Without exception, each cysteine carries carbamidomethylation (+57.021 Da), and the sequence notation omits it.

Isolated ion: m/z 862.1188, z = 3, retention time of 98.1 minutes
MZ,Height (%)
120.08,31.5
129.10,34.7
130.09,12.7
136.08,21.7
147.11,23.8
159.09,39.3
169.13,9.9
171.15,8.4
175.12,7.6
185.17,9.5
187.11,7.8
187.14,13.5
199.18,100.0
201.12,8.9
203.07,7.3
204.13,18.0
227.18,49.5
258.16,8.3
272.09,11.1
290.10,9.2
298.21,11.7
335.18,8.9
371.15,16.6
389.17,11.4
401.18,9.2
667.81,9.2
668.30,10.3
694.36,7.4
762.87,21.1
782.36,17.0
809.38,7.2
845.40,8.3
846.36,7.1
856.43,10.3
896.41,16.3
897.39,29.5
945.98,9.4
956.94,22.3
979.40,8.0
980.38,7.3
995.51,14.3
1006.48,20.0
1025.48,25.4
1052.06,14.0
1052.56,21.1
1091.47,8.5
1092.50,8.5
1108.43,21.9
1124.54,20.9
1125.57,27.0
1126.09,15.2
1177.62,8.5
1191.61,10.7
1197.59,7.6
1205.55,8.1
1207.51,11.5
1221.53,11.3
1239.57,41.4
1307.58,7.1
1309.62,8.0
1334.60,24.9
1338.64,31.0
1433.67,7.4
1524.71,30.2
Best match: FDRPFMVVIAVRDTENVLFMGK
Reliability: 90%
Modifications: none; Chemical formula: C118H186N30O31S2; Precursor error: +0.2 ppm; From protein: Thyroxine-binding globulin (LOC127375470, A0A8P4KNY5); Protein positions: 388-409; Observed mass: 2583.335 Da
Labelled peaks: imm F = 120.08, y1-H2O = 129.10, y1-NH3 = 130.09, y1 = 147.11, y2-NH3 = 187.11, y2 = 204.13, y3 = 335.18, b16^2 = 945.98, b17^2 = 995.51, b18^2 = 1052.06, b18^2 isotope = 1052.56

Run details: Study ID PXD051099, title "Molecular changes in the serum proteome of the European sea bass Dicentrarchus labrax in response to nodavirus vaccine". Source organism: Dicentrarchus labrax. The sample: material: blood serum. Digestion: trypsin. What were the spectra measured on? Orbitrap Exploris 480.